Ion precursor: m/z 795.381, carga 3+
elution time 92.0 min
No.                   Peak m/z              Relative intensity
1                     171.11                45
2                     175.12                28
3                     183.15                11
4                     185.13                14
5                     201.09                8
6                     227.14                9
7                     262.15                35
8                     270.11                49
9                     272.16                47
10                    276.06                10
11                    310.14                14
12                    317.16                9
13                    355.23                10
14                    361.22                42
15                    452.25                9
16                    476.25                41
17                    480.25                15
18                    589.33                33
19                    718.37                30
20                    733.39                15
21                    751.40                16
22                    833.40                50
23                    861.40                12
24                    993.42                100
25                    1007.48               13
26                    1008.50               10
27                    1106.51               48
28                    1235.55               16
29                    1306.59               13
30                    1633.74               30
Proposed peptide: GLTPGDPLPTEAELC(+57.02)DELDVSR - firm, 99%
Formula: C100H162N26O39S
Calculated monoisotopic mass: 2383.1213 Da
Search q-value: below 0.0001
From protein: Transcriptional regulator (MLI01_02730, A0A4Y4B0Z3)
Protein positions: 18-39
Order not fixed by the main ion series: G1-L2, P4-L8, P9-E11
Peak labels: 175.12 = y1 +R, 262.15 = y2 +S, 361.22 = y3 +V, 476.25 = y4 +D, 589.33 = y5 +L, 718.37 = y6 +E, 833.40 = y7 +D, 993.42 = y8 +C(+57.02), 1106.51 = y9 +L, 1235.55 = y10 +E, 1306.59 = y11 +A, 1633.74 = y14 +PTE, 171.11 = b2 +GL, 272.16 = b3 +T, 751.40 = b8, 733.39 = b8-H2O, 201.09 = internal EA, 270.11 = internal PGD, 276.06 = internal C(+57.02)D, 480.25 = internal PGDPL

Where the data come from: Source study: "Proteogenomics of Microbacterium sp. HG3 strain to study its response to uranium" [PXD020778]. Species: Microbacterium sp. Sample details: strain: HG3. Proteins were cut into peptides with trypsin. Which instrument? Q Exactive HF.